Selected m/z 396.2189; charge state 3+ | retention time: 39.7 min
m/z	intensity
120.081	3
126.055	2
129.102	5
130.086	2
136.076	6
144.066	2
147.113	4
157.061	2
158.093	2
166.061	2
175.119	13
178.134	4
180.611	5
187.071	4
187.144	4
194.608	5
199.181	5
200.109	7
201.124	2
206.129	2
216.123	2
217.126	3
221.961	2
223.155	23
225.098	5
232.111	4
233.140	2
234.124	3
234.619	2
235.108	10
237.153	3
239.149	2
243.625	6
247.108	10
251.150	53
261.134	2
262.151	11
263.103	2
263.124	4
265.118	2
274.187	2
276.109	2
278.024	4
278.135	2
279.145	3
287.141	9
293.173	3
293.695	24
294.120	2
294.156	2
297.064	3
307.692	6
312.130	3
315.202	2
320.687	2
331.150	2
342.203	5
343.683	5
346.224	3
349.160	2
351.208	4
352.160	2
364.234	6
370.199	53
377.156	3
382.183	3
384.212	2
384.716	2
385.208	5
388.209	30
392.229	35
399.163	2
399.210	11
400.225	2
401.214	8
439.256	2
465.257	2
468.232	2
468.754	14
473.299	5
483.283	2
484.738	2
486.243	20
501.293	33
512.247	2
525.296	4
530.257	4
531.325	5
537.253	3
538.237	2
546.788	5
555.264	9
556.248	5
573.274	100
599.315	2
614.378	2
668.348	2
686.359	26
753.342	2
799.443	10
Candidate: HLHLISSHSR
How sure: firm
Modified residues: none
Molecular formula: C51H83N19O14
Calculated mass: 1185.6367 Da
Mass error: -1.5 ppm
Intensity explained: 68%
Bond coverage: 9 of 9
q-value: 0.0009
Protein: Tubulin-specific chaperone D (TBCD, Q9BTW9)
Position in protein: 713-722
Species: Homo sapiens
Precursor neutral mass: 1185.635 Da
Marked peaks: 158.093 is y1-NH3, 175.119 is y1, 194.608 is b3²⁺, 200.109 is y3²⁺, 201.124 is internal IS, 223.155 is a2, 225.098 is internal SH, 233.140 is b2-H2O, 234.619 is y4-H2O²⁺, 243.625 is y4²⁺, 251.150 is b2, 262.151 is y2, 278.135 is y5-H2O²⁺, 287.141 is y5²⁺, 294.120 is internal SSH-H2O, 307.692 is b5²⁺, 312.130 is internal SSH, 342.203 is b6-H2O²⁺, 343.683 is y6²⁺, 351.208 is b6²⁺, 364.234 is internal LHL, 370.199 is b3-H2O, 382.183 is y3-NH3, 388.209 is b3, 399.163 is internal SSHS, 399.210 is y3, 400.225 is y7²⁺, 468.232 is y4-H2O, 468.754 is y8²⁺, 473.299 is a4, 483.283 is b4-H2O, 486.243 is y4, 501.293 is b4, 525.296 is y9²⁺, 555.264 is y5-H2O, 556.248 is y5-NH3, 573.274 is y5, 614.378 is b5, 668.348 is y6-H2O, 686.359 is y6, 799.443 is y7

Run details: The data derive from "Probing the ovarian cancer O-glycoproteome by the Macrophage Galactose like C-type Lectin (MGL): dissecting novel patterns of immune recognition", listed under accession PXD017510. Species: Homo sapiens. The study probes the ovarian cancer O-glycoproteome for Tn-carrying glycopeptides that bind the dendritic cell lectin MGL, using lectin weak affinity chromatography with MGL or VVA on glycoengineered ovarian cancer cells (COSMC knockout SimpleCells) and tumor tissues. These runs are VVA-enriched glycopeptides from total cell lysate or secretome of two ovarian cancer cell lines. Cell lysate or neuraminidase-treated conditioned medium digested with trypsin, C18 cleanup, neuraminidase, VVA lectin weak affinity chromatography enrichment of Tn glycopeptides, StageTip desalting; nanoLC Orbitrap Fusion with top-5 HCD and ETD fragmentation. Sample conditions: strain: OVCAR-3; material: total cell lysate; genotype: COSMC knockout (SimpleCell); medium: RPMI 1640 with 10% fetal calf serum; health: ovarian cancer; extract: VVA lectin weak affinity chromatography Tn-glycopeptide enrichment. The digesting enzyme was trypsin. MS2 spectra: HCD, acquired on Orbitrap Fusion.